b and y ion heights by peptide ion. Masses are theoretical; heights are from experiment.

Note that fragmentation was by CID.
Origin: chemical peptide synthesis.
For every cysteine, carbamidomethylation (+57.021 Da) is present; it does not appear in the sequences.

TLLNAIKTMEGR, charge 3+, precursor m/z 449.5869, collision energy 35
215.1390	10 (b2)
328.2231	1 (b3)
361.1830	4 (y3)
417.7287	2 (y7++)
510.2688	12 (y9++)
558.3101	4 (b10++)
566.8108	100 (y10++)
593.2712	1 (y5)
623.3528	3 (y11++)

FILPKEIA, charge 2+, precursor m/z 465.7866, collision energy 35
261.1598	62 (b2)
335.7103	8 (y6++)
374.2438	34 (b3)
421.2627	8 (b7++)
557.3293	72 (y5)
670.4134	100 (y6)
728.4341	4 (b6)
783.4974	1 (y7)
841.5182	10 (b7)

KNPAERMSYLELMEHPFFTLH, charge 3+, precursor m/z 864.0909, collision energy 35
269.1608	2 (y2)
340.1979	1 (b3)
370.2085	3 (y3)
411.2350	2 (b4)
449.7321	4 (y7++)
514.2534	2 (y8++)
517.2769	3 (y4)
539.2609	2 (b9++)
540.2776	2 (b5)
579.7737	2 (y9++)
595.8030	6 (b10++)
636.3157	6 (y10++)
660.3243	5 (b11++)
664.3453	5 (y5)
696.3787	2 (b6)
700.8370	4 (y11++)
716.8663	7 (b12++)
757.3790	3 (y12++)
761.3981	30 (y6)
782.3865	14 (b13++)
827.4193	3 (b7)
838.9107	5 (y13++)
846.9078	23 (b14++)
882.4267	2 (y14++)
898.4570	12 (y7)
914.4512	4 (b8)
915.4373	44 (b15++)
963.9637	5 (b16++)
1025.9976	3 (y16++)
1027.4996	9 (y8)
1037.4979	6 (b17++)
1077.5146	5 (b9)
1090.5188	2 (y17++)
1111.0321	10 (b18++)
1126.0374	2 (y18++)
1158.5400	9 (y9)
1161.5559	14 (b19++)
1174.5637	33 (y19++)
1190.5986	4 (b10)
1218.0979	100 (b20++)
1231.5852	12 (y20++)
1271.6241	4 (y10)
1319.6412	4 (b11)
1400.6667	3 (y11)
1432.7253	2 (b12)
1563.7657	1 (b13)
1692.8083	4 (b14)
1829.8673	1 (b15)

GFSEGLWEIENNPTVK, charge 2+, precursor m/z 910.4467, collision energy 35
347.2289	4 (y3)
421.1718	2 (b4)
444.2816	53 (y4)
558.3246	22 (y5)
591.2773	11 (b6)
672.3675	42 (y6)
764.8857	7 (y13++)
777.3566	24 (b7)
801.4101	91 (y7)
808.4017	20 (y14++)
881.9360	9 (y15++)
914.4942	2 (y8)
1019.4833	38 (b9)
1043.5367	87 (y9)
1148.5259	20 (b10)
1229.6161	100 (y10)
1262.5688	18 (b11)
1342.7002	9 (y11)
1376.6117	40 (b12)
1399.7216	16 (y12)
1574.7122	2 (b14)
1673.7805	13 (b15)

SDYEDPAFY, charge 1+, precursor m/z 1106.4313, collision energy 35
329.1496	1 (y2)
497.2395	17 (y4)
610.1991	1 (b5)
612.2664	4 (y5)
778.2890	17 (b7)
904.3723	4 (y7)
925.3574	100 (b8)

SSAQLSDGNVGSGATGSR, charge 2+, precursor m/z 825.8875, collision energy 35
262.1510	1 (y2)
319.1725	10 (y3)
374.1670	6 (b4)
420.2201	18 (y4)
453.2254	2 (y10++)
487.2511	15 (b5)
491.2572	5 (y5)
539.2496	3 (y12++)
548.2787	20 (y6)
574.2831	7 (b6)
635.3107	16 (y7)
639.3077	2 (y14++)
689.3101	13 (b7)
692.3322	100 (y8)
703.3369	15 (y15++)
746.3315	2 (b8)
782.3715	3 (y17++)
791.4006	24 (y9)
860.3745	8 (b9)
905.4435	8 (y10)
959.4429	44 (b10)
962.4650	34 (y11)
1016.4644	6 (b11)
1077.4919	28 (y12)
1103.4963	7 (b12)
1160.5178	2 (b13)
1164.5239	64 (y13)
1231.5549	8 (b14)
1277.6080	18 (y14)
1332.6027	6 (b15)
1389.6240	2 (b16)
1476.7037	3 (y16)

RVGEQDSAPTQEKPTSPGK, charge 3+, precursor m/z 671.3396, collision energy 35
204.1343	1 (y2)
256.1768	1 (b2)
301.1870	16 (y3)
313.1983	1 (b3)
357.7109	3 (y7++)
386.6828	2 (b7++)
388.2191	4 (y4)
422.2322	2 (y8++)
442.2408	5 (b4)
486.2614	2 (y9++)
521.2516	2 (b10++)
536.7853	2 (y10++)
570.2994	5 (b5)
585.3117	58 (y11++)
586.3195	50 (y6)
620.8303	4 (y12++)
649.8022	3 (b12++)
664.3463	14 (y13++)
685.3264	20 (b6)
714.4145	12 (y7)
772.3584	10 (b7)
843.3955	100 (b8)
856.4159	9 (b16++)
933.4531	4 (b18++)
940.4483	2 (b9)
971.5156	5 (y9)
1041.4960	6 (b10)
1072.5634	5 (y10)
1169.6161	16 (y11)
1298.5972	9 (b12)

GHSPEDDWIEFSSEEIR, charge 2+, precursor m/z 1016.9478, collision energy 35
288.2030	2 (y2)
417.2456	5 (y3)
508.2150	3 (b5)
546.2882	3 (y4)
623.2420	11 (b6)
633.3203	12 (y5)
648.3170	2 (y10++)
657.2753	1 (b11++)
700.7913	2 (b12++)
720.3522	47 (y6)
738.2689	19 (b7)
744.3073	1 (b13++)
763.3439	1 (y12++)
808.8286	1 (b14++)
827.8652	2 (y13++)
867.4207	46 (y7)
873.3499	3 (b15++)
876.3916	62 (y14++)
919.9076	33 (y15++)
924.3483	18 (b8)
988.4371	8 (y16++)
996.4633	62 (y8)
1037.4323	23 (b9)
1109.5474	33 (y9)
1166.4749	20 (b10)
1295.6266	56 (y10)
1313.5433	18 (b11)
1400.5753	6 (b12)
1410.6536	37 (y11)
1487.6074	1 (b13)
1525.6805	10 (y12)
1616.6499	5 (b14)
1654.7231	3 (y13)
1745.6925	6 (b15)
1751.7759	100 (y14)
1838.8079	29 (y15)
1858.7766	4 (b16)

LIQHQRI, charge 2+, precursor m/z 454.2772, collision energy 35
227.1754	20 (b2)
277.1639	4 (y4++)
288.2030	11 (y2)
341.1932	27 (y5++)
355.2340	16 (b3)
388.7299	43 (b6++)
397.7352	100 (y6++)
416.2616	39 (y3)
492.2929	13 (b4)
553.3205	69 (y4)
620.3515	7 (b5)
681.3791	83 (y5)
794.4631	3 (y6)

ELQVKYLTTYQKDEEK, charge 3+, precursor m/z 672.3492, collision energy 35
243.1339	2 (b2)
276.1554	40 (y2)
324.6636	2 (y5++)
371.1925	11 (b3)
388.6929	9 (y6++)
405.1980	19 (y3)
470.2609	32 (b4)
488.2791	5 (b8++)
520.2249	49 (y4)
538.8030	2 (b9++)
571.2722	16 (y9++)
598.3559	2 (b5)
620.3346	2 (b10++)
627.8143	20 (y10++)
648.3199	38 (y5)
709.3459	41 (y11++)
748.4114	4 (b12++)
761.4192	7 (b6)
773.3934	93 (y12++)
776.3785	33 (y6)
805.9249	57 (b13++)
822.9276	100 (y13++)
870.4462	94 (b14++)
874.5033	9 (b7)
886.9569	69 (y14++)
934.9675	37 (b15++)
939.4418	38 (y7)
943.4989	8 (y15++)
975.5510	5 (b8)
1040.4895	29 (y8)
1076.5986	6 (b9)
1141.5371	12 (y9)
1239.6620	2 (b10)
1254.6212	3 (y10)
1367.7206	3 (b11)
1417.6846	2 (y11)

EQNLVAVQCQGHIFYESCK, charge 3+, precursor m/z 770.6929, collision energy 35
485.2354	1 (b4)
584.3038	2 (b5)
686.2814	2 (y5)
714.8054	6 (y11++)
739.3644	1 (b13++)
754.4094	1 (b7)
778.8347	3 (y12++)
828.3689	22 (y13++)
833.3498	3 (y6)
863.8875	100 (y14++)
913.4216	68 (y15++)
969.9637	6 (y16++)
1026.9851	16 (y17++)

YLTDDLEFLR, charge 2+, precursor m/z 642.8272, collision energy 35
277.1547	21 (b2)
339.2027	2 (y5++)
378.2024	4 (b3)
435.2714	17 (y3)
454.2296	2 (y7++)
493.2293	13 (b4)
504.7535	14 (y8++)
561.2955	5 (y9++)
564.3140	28 (y4)
608.2562	7 (b5)
677.3981	8 (y5)
721.3403	7 (b6)
792.4250	6 (y6)
850.3829	7 (b7)
907.4520	10 (y7)
997.4513	1 (b8)
1008.4996	100 (y8)
1110.5354	6 (b9)
1121.5837	4 (y9)

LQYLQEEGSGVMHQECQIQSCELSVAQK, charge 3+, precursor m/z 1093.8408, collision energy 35
346.2085	8 (y3)
387.7214	1 (y7++)
405.2133	10 (b3)
445.2769	4 (y4)
511.2528	1 (y9++)
518.2973	5 (b4)
532.3090	13 (y5)
575.2820	2 (y10++)
631.8241	2 (y11++)
645.3930	9 (y6)
646.3559	6 (b5)
695.8534	2 (y12++)
736.8456	2 (b13++)
774.4356	9 (y7)
775.3985	9 (b6)
800.8748	2 (b14++)
840.3900	1 (y14++)
865.3961	5 (b15++)
904.4411	12 (b7)
934.4662	18 (y8)
945.4114	11 (b16++)
961.4625	5 (b8)
972.9487	20 (y16++)
1009.4407	28 (b17++)
1021.4983	49 (y9)
1038.4690	15 (y17++)
1048.4945	13 (b9)
1065.9828	28 (b18++)
1105.5160	1 (b10)
1116.5139	24 (y19++)
1130.0121	10 (b19++)
1149.5569	41 (y10)
1160.0299	8 (y20++)
1173.5281	7 (b20++)
1188.5406	58 (y21++)
1204.5845	8 (b11)
1253.0620	36 (y22++)
1262.6409	22 (y11)
1318.0647	53 (b22++)
1335.6249	4 (b12)
1374.6067	19 (b23++)
1381.6125	33 (y24++)
1390.6995	7 (y12)
1418.1228	10 (b24++)
1438.1545	46 (y25++)
1467.6570	4 (b25++)
1472.6838	4 (b13)
1503.1755	12 (b26++)
1519.6863	100 (y26++)
1550.7301	6 (y13)
1567.2048	7 (b27++)
1600.7424	4 (b14)
1679.7727	2 (y14)
1729.7850	6 (b15)
1807.8313	1 (y15)
1889.8157	4 (b16)